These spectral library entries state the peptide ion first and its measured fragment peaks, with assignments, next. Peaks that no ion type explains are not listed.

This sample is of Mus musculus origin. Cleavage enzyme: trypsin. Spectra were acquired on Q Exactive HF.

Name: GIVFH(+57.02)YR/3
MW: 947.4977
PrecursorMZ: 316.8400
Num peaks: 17
72.081 48 immonium V
86.097 46 immonium L/I
110.072 2 immonium H
112.087 2 immonium R-NH3
120.081 24 immonium F
136.076 1 immonium Y
143.118 52 a2
171.114 4 b2
175.119 17 y1
331.656 2 y4-NH3(2+)
338.182 5 y2
342.156 6 int(FH(+57.02))
515.234 3 y3-NH3
532.252 29 y3
662.300 3 y4-NH3
679.332 100 y4
778.395 12 y5
Chance of being right: 0.90